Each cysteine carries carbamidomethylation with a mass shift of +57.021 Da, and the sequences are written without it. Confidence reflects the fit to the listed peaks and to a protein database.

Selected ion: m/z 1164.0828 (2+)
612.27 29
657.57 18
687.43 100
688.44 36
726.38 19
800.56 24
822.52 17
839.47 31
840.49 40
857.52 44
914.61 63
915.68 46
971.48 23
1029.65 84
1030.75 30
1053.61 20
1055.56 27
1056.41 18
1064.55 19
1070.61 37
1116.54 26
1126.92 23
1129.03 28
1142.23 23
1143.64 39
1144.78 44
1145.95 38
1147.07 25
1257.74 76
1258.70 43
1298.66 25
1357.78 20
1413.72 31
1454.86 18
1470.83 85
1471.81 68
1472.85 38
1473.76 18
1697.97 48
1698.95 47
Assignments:
| m/z | ion |
|---|---|
| 687.43 | y6 |
| 800.56 | y7 |
| 914.61 | y8 |
| 1029.65 | y9 |
| 1143.64 | y10 |
| 1257.74 | y11 |
| 1470.83 | y13 |
| 1697.97 | y15 |
| 857.52 | b8 |
| 971.48 | b9 |
| 1070.61 | b10 |
| 1298.66 | b12 |
| 1413.72 | b13 |
| 726.38 | b7-H2O |
| 839.47 | b8-H2O |
| 840.49 | b8-NH3 |
| 1053.61 | b10-NH3 |
| 688.44 | y6+i |
| 915.68 | y8+i |
| 1030.75 | y9+i |
| 1258.70 | y11+i |
| 1471.81 | y13+i |
| 1698.95 | y15+i |
Sequence: SLN[+0.9840]SNININVNNN[+0.9840]NIGQQQVK
Confidence in the match: long shot, 25%
Could also be: SLNSN[+0.9840]ININVNNN[+0.9840]NIGQQQVK - long shot, 25%; SLNSNIN[+0.9840]INVNNN[+0.9840]NIGQQQVK - long shot, 15%; something else - long shot, 35%
The peaks do not settle the modification site.
Neutral mass: 2326.151 Da

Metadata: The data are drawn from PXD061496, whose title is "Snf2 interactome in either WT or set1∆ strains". The sample comes from Saccharomyces cerevisiae. Sample conditions: material: Snf2-GFP affinity purification; extract: GFP nanobody pull-down, in-gel trypsin digest. Enzyme used for proteolysis: trypsin. Analysis was carried out on Orbitrap Fusion. Low-resolution MS/MS; allow 0.5 m/z on fragment masses.